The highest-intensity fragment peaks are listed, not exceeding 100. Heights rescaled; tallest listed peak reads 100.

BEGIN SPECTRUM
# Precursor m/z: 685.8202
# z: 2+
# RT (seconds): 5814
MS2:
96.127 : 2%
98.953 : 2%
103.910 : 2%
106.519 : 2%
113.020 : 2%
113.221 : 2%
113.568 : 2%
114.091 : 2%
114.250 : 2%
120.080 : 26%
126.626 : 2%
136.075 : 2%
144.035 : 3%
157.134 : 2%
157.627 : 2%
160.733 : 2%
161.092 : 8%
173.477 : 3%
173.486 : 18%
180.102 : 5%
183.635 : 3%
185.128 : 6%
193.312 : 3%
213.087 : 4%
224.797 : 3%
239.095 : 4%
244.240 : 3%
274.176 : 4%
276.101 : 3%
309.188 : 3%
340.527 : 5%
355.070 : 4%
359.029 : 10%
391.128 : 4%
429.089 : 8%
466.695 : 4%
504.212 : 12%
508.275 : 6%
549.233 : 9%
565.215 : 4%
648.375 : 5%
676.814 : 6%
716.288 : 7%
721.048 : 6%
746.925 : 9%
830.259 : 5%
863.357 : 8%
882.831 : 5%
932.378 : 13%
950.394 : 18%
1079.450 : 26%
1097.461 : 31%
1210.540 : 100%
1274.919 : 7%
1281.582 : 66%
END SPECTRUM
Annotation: 161.092: y2 +AA, 274.176: y3 +L, 508.275: y5 +SF, 504.212: b4, 716.288: b6 +PD, 863.357: b7 +F, 950.394: b8 +S, 1097.461: b9 +F, 1210.540: b10 +L, 1281.582: b11 +A, 932.378: b8-H2O, 1079.450: b9-H2O, 676.814: precursor-H2O++, 157.134: internal LA-CO, 185.128: internal LA, 213.087: internal DP, 276.101: internal M[Oxidation]Q, 391.128: internal M[Oxidation]QD, 120.080: immonium F
Ranked matches:
* IM[Oxidation]QDPDFSFLAA: 0.99
Modified residues: oxidation on M2
Elemental formula: C62H91N13O20S
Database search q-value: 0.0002
Source protein: Chromodomain-helicase-DNA-binding protein 8 (CHD8, Q9HCK8)
Residues: 1949-1960
Taxon: Homo sapiens
Neutral mass: 1369.626 Da
Order taken from the database: I1-D4, P5-D6

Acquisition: Species of origin: Homo sapiens. Conditions of this sample: run type: fraction series; strain: SK-N-MC expressing HLA-A*02:01; material: cells; health: Ewing sarcoma; treatment: untreated; extract: HLA class I peptides (bb7.2 immunoprecipitation); fraction: 4. No protease was used to prepare these peptides. Measured on Orbitrap Fusion.